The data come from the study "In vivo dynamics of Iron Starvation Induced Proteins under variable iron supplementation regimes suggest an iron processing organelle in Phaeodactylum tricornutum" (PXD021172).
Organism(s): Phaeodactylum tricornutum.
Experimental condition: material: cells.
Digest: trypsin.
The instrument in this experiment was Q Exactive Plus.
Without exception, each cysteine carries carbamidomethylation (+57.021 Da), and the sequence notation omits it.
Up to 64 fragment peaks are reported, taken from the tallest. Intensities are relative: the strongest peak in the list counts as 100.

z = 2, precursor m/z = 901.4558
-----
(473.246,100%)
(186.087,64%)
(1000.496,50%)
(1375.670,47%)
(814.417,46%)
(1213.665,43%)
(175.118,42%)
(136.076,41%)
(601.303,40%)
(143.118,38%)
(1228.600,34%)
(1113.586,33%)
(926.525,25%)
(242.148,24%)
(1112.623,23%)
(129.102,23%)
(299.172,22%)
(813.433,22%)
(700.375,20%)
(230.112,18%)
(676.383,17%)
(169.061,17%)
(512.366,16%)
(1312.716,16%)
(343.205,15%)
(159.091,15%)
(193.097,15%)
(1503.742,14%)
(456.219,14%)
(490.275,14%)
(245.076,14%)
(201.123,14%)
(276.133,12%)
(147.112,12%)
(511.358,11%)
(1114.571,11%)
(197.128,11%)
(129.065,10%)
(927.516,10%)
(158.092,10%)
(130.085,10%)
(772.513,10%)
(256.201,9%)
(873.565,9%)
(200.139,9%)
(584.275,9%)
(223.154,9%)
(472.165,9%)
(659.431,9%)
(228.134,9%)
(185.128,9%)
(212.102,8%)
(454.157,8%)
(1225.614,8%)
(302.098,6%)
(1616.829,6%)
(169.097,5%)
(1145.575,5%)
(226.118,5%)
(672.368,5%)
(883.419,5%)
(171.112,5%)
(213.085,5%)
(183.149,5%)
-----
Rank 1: GQLQFDLWNVQPSNR (secure, 99%)
Mods: none
Monoisotopic mass: 1800.8907 Da
Bonds covered: 11 of 14
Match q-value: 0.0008
Protein: Ribonucleoside-diphosphate reductase (PHATRDRAFT_42726, B7FPB6)
Organism: Phaeodactylum tricornutum
Residues whose order the peaks leave open: G1-Q2, P12-N14
Peaks accounted for: 158.092: a(2) | 159.091: imm. W | 169.061: b(2)-17 | 175.118: y(1) | 186.087: b(2) | 200.139: int. VQ-28 | 226.118: int. QP | 228.134: int. VQ | 242.148: int. QL | 276.133: int. QF | 299.172: b(3) | 456.219: y(4)-17 | 473.246: y(4) | 584.275: y(5)-17 | 601.303: y(5) | 700.375: y(6) | 814.417: y(7) | 1000.496: y(8) | 1113.586: y(9) | 1228.600: y(10) | 1375.670: y(11) | 1503.742: y(12) | 1616.829: y(13)